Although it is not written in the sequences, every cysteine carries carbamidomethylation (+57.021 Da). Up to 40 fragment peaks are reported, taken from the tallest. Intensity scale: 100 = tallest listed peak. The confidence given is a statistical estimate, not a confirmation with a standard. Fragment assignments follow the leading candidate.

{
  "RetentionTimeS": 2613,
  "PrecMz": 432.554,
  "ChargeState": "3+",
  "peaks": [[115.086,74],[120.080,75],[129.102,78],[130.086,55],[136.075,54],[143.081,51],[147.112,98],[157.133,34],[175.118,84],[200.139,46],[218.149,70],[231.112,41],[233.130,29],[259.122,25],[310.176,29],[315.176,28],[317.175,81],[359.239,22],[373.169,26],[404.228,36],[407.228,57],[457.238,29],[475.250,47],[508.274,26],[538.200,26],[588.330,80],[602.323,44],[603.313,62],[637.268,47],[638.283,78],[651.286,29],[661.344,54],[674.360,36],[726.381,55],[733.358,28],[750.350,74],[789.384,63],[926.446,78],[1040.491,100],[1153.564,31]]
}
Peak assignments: y1 (147.112); y2 (218.149); y3 (404.228); y6 (674.360); y7 (789.384); y8 (926.446); y10 (1040.491); y11 (1153.564); b2 (143.081); y1-H2O (129.102); y1-NH3 (130.086); y2-H2O (200.139); a2 (115.086)
Candidates, best first:
1) AAIGGHDGNVWAK (0.99)
Modified residues: none
Elemental formula: C57H86N18O17
Intensity explained: 39%
Protein: Profilin (g.13870, A0A1B6GYU7)
Residues: 20-32
Neutral mass: 1294.640 Da
Order not shown by the fragments: G8-V10

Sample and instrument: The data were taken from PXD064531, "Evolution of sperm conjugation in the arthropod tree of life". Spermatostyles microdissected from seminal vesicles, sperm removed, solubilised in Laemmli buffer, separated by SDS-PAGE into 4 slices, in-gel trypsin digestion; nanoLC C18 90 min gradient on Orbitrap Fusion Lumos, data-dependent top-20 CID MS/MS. The sample: organism: Cuerna striata; material: spermatostyles (pooled from several males); extract: SDS-PAGE gel slice, in-gel tryptic digest; fraction: gel slice 3. Cleaved with trypsin. The mass spectrometer was Orbitrap Fusion Lumos.